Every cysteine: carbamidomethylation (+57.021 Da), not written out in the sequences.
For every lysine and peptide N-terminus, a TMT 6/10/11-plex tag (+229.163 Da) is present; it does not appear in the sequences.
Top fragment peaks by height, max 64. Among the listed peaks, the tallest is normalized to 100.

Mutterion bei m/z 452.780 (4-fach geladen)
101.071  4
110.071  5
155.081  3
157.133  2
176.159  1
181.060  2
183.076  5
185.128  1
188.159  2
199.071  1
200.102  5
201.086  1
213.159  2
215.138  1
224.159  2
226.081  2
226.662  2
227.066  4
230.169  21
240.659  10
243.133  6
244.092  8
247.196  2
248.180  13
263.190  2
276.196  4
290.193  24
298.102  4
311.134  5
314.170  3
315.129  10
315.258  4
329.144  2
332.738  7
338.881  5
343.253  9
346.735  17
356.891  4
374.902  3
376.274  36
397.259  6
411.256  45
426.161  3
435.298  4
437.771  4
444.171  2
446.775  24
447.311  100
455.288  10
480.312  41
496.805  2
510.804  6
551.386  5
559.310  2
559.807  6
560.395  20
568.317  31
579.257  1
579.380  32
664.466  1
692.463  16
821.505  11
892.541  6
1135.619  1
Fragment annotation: 376.274 [y1]; 447.311 [y2]; 224.159 [y2^2+]; 560.395 [y3]; 343.253 [b1]; 480.312 [b2]; 240.659 [b2^2+]; 579.380 [b3]; 290.193 [b3^2+]; 692.463 [b4]; 346.735 [b4^2+]; 821.505 [b5]; 411.256 [b5^2+]; 892.541 [b6]; 446.775 [b6^2+]; 510.804 [b7^2+]; 1135.619 [b8]; 568.317 [b8^2+]; 437.771 [b6-H2O^2+]; 559.310 [b8-H2O^2+]; 559.807 [b8-NH3^2+]; 315.258 [a1]; 551.386 [a3]; 664.466 [a4]; 157.133 [internal IA-CO]; 183.076 [internal EA-H2O]; 185.128 [internal IA]; 200.102 [internal AQ]; 201.086 [internal EA]; 213.159 [internal VL]; 215.138 [internal LE-CO]; 243.133 [internal LE]; 244.092 [internal QD]; 311.134 [internal EAQ-H2O]; 314.170 [internal LEA]; 315.129 [internal AQD]; 329.144 [internal EAQ]; 444.171 [internal EAQD]; 101.071 [imm Q]; 110.071 [imm H]; 230.169 [cleaved tag]
Proposed sequence: IHVLEAQDLIAK - very strong
Modified residues: only the fixed ones
Calculated monoisotopic mass: 1807.0973 Da
Matched intensity: 86%
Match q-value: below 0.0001
Protein match: Extended synaptotagmin-1 (Esyt1, Q3U7R1)
Neutral mass: 1807.091 Da

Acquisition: Organism: Mus musculus. Sample conditions: material: CD4+ T cell blasts; extract: streptavidin affinity purification; mixed: p110δ-AviTag vs control pull-down, unstimulated vs TCR-stimulated. Enzyme: trypsin. Instrument = Q Exactive Plus; fragmentation = HCD.